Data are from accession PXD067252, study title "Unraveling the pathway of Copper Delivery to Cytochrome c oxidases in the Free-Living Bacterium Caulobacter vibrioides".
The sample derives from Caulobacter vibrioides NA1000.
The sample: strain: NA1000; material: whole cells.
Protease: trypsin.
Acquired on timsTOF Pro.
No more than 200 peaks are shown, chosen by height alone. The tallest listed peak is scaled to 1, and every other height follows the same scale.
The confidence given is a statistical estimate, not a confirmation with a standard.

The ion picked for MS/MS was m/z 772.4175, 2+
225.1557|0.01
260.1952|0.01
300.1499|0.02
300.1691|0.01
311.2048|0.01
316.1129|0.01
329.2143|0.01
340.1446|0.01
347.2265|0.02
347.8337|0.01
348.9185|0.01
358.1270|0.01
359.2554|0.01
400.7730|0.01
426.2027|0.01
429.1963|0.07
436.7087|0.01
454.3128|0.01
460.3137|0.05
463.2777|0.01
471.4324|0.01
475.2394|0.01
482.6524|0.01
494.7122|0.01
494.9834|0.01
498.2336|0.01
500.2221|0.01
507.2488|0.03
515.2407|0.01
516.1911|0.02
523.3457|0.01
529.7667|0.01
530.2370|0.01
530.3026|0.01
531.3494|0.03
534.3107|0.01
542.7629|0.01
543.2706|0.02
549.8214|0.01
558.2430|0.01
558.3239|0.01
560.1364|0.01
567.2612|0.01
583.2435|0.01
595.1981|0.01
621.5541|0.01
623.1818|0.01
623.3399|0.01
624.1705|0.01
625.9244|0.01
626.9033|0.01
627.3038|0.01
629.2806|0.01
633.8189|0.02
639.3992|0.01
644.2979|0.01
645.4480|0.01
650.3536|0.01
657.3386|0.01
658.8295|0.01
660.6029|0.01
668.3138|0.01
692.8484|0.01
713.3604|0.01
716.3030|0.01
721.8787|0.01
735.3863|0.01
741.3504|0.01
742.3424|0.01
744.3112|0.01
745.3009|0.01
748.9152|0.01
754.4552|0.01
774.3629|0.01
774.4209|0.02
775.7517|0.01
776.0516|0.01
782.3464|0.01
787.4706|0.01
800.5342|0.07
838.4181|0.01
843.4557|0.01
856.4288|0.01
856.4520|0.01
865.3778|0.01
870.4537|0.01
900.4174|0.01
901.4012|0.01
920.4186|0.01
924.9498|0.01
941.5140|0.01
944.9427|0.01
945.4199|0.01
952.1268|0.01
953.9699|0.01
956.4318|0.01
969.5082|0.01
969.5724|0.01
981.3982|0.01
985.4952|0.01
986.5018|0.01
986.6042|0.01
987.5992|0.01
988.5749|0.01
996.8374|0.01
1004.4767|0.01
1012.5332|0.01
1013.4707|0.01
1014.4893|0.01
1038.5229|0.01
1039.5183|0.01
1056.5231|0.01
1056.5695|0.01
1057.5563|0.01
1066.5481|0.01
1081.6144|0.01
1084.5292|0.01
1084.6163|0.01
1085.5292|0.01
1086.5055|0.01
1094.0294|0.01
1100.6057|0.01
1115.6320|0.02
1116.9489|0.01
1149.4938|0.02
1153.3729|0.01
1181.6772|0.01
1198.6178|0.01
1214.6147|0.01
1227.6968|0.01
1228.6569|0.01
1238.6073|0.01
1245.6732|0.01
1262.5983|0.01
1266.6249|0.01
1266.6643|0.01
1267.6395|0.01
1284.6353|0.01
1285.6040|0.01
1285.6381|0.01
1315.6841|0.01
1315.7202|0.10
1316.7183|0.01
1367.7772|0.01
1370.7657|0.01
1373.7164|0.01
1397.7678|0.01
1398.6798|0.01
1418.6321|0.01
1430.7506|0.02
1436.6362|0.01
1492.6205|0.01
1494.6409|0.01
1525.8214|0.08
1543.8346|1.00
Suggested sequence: IDAEEADRLALSLK 0.99
Modifications: none
Elemental formula: C66H114N18O24
Theoretical neutral mass: 1542.8253 Da
Mass error: -3.2 ppm
Share of listed intensity explained: 67%
Bond coverage: 12 of 13
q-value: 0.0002
From protein: Bifunctional protein PutA (putA, A0A0H3C5Q1)
Position in protein: 277-290
Taxon: Caulobacter vibrioides
Measured neutral mass: 1542.820 Da
Stretches of unproven order: L13-K14
Fragment annotation: 260.1952: y_2 +LK; 347.2265: y_3 +S; 460.3137: y_4 +L; 531.3494: y_5 +A; 800.5342: y_7 +RL; 400.7730: y_7++; 986.6042: y_9 +AD; 1115.6320: y_10 +E; 558.3239: y_10++; 1315.7202: y_12 +AE; 1430.7506: y_13 +D; 300.1499: b_3 +IDA; 429.1963: b_4 +E; 558.2430: b_5 +E; 629.2806: b_6 +A; 744.3112: b_7 +D; 900.4174: b_8 +R; 1013.4707: b_9 +L; 507.2488: b_9++; 1084.5292: b_10 +A; 542.7629: b_10++; 1284.6353: b_12 +LS; 329.2143: y_3-H2O; 969.5724: y_9-NH3; 549.8214: y_10-NH3++; 498.2336: b_9-H2O++; 1266.6249: b_12-H2O; 633.8189: b_12-H2O++; 985.4952: a_9; 1543.8346: prec; 316.1129: internal DAE; 454.3128: internal RLAL; 987.5992: y_9 M+1; 1085.5292: b_10 M+1; 1285.6381: b_12 M+1; 1316.7183: y_12 M+1